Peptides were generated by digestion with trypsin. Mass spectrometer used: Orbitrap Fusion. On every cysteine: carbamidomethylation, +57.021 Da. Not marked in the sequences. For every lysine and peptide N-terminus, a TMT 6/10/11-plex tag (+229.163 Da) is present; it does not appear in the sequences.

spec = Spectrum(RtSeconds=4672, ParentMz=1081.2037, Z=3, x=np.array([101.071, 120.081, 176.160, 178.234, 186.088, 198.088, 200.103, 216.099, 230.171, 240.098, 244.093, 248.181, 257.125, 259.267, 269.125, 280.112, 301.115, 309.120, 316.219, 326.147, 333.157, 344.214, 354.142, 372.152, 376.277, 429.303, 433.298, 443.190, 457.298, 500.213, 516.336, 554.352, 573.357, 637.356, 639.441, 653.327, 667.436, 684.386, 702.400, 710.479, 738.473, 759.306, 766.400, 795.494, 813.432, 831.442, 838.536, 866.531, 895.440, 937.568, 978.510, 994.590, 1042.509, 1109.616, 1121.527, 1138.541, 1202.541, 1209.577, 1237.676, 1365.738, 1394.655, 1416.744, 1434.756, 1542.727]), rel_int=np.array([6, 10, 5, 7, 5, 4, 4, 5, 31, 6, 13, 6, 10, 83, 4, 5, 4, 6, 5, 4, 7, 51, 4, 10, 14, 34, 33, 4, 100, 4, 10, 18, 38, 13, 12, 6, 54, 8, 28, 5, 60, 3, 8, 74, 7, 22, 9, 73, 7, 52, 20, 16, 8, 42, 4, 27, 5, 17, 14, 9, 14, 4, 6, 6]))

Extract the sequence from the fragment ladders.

Precursor (3+) at m/z 1081.2037: neutral mass 3240.589 Da.

Reading from the C-terminal end, the y series starts at water plus a proton (19.018):
y1 376.277: +357.259 = K(+229.16)
y2 433.298: +57.021 = G
y4 637.356: +204.058 = a gap (could be G + M(+15.99), in either order)
y5 766.400: +129.044 = E
y6 895.440: +129.040 = E
y7 1042.509: +147.069 = F
y8 1202.541: +160.032 = C(+57.02)
Remainder from the last y ion to MH+: 2039.06 = an unassigned stretch

Series: b; read from: N-terminus; start: a proton (1.007):
b1 344.214: +343.207 = N with the terminal +229.16
b2 457.298: +113.084 = L/I
b3 554.352: +97.054 = P
b4 667.436: +113.084 = L/I
b5 738.473: +71.037 = A
b6 795.494: +57.021 = G
b7 866.531: +71.037 = A
b8 937.568: +71.037 = A
b9 994.590: +57.022 = G
b10 1109.616: +115.026 = D
b11 1237.676: +128.060 = Q
b12 1365.738: +128.062 = Q

Joining the ladders at b 1365.738 and y 1202.541: 674.32 = an unassigned stretch

These singly charged ions give only part of the sequence: NLPLAGAAGDQQ{674.32}CFEE{204.058}GK. Any L could be I.

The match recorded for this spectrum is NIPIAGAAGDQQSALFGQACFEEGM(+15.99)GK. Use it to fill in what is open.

SALFGQA accounts for the 674.32 gap (calc. 674.339).
GM(+15.99) accounts for the 204.058 gap (calc. 204.057).
The whole peptide comes to 3240.595 Da, against 3240.589 measured.

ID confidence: 0.99
Annotation: 101.071 immonium Q | 120.081 immonium F | 186.088 int GQ | 198.088 int QS-H2O | 200.103 int QA | 216.099 int QS | 230.171 intact tag | 244.093 int DQ | 257.125 int QQ | 301.115 int GDQ | 316.219 a1+ | 333.157 int FGQ | 344.214 b1+ | 372.152 int DQQ | 376.277 y1+ | 429.303 a2+ | 433.298 y2+ | 457.298 b2+ | 516.336 y3-CH4SO+ | 554.352 b3+ | 573.357 y4-CH4SO+ | 637.356 y4+ | 639.441 a4+ | 667.436 b4+ | 702.400 y5-CH4SO+ | 710.479 a5+ | 738.473 b5+ | 766.400 y5+ | 795.494 b6+ | 831.442 y6-CH4SO+ | 838.536 a7+ | 866.531 b7+ | 895.440 y6+ | 937.568 b8+ | 978.510 y7-CH4SO+ | 994.590 b9+ | 1042.509 y7+ | 1109.616 b10+ | 1138.541 y8-CH4SO+ | 1202.541 y8+ | 1209.577 y9-CH4SO+ | 1237.676 b11+ | 1365.738 b12+ | 1394.655 y11-CH4SO+ | 1434.756 b13-H2O+